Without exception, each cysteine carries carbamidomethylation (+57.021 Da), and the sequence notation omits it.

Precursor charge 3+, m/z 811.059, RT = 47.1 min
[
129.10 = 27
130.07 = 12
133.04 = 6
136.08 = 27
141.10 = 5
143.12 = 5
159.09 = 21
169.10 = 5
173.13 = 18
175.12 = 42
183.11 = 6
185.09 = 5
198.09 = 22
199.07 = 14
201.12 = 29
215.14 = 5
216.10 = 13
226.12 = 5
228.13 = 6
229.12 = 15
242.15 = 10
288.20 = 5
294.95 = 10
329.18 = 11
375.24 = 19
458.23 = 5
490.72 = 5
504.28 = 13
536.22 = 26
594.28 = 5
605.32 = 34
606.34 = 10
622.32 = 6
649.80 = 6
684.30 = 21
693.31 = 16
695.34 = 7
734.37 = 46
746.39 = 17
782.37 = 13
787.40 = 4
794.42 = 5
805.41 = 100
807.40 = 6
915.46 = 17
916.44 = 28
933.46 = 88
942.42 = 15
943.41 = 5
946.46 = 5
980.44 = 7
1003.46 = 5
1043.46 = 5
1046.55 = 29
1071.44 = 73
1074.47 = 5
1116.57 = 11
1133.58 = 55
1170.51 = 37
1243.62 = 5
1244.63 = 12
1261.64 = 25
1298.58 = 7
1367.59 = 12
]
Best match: VELHN[Deamidated]TSCQ[Deamidated]VQSLQAETESLR
Confidence: 0.95
Mods: deamidation on N5 and deamidation on Q9; Explained intensity: 78%; Bond coverage: 16 of 20; From protein: Phakinin (BFSP2, Q13515); Precursor neutral mass: 2430.155 Da; Residues the ladder does not order: V1-E2, L3-N5, C8-Q9
Explained peaks:
175.12,y1
288.20,y2
375.24,y3
504.28,y4
605.32,y5
734.37,y6
805.41,y7
933.46,y8
1046.55,y9
1133.58,y10
1261.64,y11
229.12,b2
594.28,b5
695.34,b6
782.37,b7
1071.44,b9
536.22,b9 2+
1170.51,b10
1298.58,b11
649.80,b11 2+
693.31,b12 2+
787.40,y7-H2O
915.46,y8-H2O
916.44,y8-NH3
458.23,y8-H2O 2+
1116.57,y10-NH3
1243.62,y11-H2O
1244.63,y11-NH3
622.32,y11-H2O 2+
1367.59,b12-H2O
684.30,b12-H2O 2+
201.12,a2
198.09,internal QS-H2O
216.10,internal QS
228.13,internal VQ
242.15,internal LQ
329.18,internal QSL
133.04,immonium C(cam)

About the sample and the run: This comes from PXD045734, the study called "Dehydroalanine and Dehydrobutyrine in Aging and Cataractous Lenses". Taxonomy: Homo sapiens. Sample details: material: lens fiber cells; extract: urea-insoluble fraction; lens region: outer nucleus. enzyme=trypsin. Fragmentation: HCD; instrument: Q Exactive.